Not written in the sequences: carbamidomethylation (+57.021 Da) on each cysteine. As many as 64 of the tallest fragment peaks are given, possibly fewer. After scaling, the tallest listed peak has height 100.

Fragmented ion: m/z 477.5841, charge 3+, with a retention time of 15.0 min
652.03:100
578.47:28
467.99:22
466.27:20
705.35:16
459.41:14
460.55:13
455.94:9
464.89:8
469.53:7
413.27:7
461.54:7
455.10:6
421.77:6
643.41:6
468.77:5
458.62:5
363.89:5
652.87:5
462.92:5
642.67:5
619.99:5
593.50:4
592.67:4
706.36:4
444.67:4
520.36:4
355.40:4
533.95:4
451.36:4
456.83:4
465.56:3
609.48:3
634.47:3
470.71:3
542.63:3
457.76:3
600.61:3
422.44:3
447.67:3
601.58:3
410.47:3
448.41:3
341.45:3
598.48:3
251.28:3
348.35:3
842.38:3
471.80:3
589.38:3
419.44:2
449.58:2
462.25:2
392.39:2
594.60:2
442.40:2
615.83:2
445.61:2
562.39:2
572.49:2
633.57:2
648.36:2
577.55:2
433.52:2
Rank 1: KFAELHGQTAGSGK
Conf.: 0.99
Other possibilities: none close
Precursor mass error: -0.6 ppm; Backbone bonds with an ion: 6 of 13; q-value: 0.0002; Neutral mass: 1429.730 Da; Order not shown by the fragments: A3-L5, T9-K14
Identified fragments:
652.03:100 = y13++
578.47:28 = y12++
467.99:22 = ?
466.27:20 = ?
705.35:16 = y8+
459.41:14 = b4-NH3+
460.55:13 = ?
455.94:9 = ?
464.89:8 = ?
469.53:7 = ?
413.27:7 = ?
461.54:7 = ?
455.10:6 = ?
421.77:6 = ?
643.41:6 = ?
468.77:5 = ?
458.62:5 = ?
363.89:5 = ?
652.87:5 = ?
462.92:5 = ?
642.67:5 = ?
619.99:5 = ?
593.50:4 = ?
592.67:4 = ?
706.36:4 = y8+ M+1
444.67:4 = ?
520.36:4 = y6+
355.40:4 = ?
533.95:4 = ?
451.36:4 = ?
456.83:4 = ?
465.56:3 = ?
609.48:3 = ?
634.47:3 = ?
470.71:3 = ?
542.63:3 = ?
457.76:3 = ?
600.61:3 = ?
422.44:3 = ?
447.67:3 = ?
601.58:3 = ?
410.47:3 = ?
448.41:3 = ?
341.45:3 = ?
598.48:3 = ?
251.28:3 = ?
348.35:3 = ?
842.38:3 = y9+
471.80:3 = ?
589.38:3 = b5+
419.44:2 = ?
449.58:2 = ?
462.25:2 = ?
392.39:2 = ?
594.60:2 = ?
442.40:2 = ?
615.83:2 = ?
445.61:2 = ?
562.39:2 = ?
572.49:2 = ?
633.57:2 = ?
648.36:2 = y7+
577.55:2 = ?
433.52:2 = ?

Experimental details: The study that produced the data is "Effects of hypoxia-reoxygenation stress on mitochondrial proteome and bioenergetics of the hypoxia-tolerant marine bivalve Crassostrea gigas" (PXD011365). Derived from Magallana gigas. Conditions of this sample: material: gill mitochondria; extract: phosphoprotein-enriched mitochondrial proteins. Cleavage enzyme: trypsin. How were the ions fragmented? By CID. Fragments were measured at unit resolution, so match them within 0.5 m/z.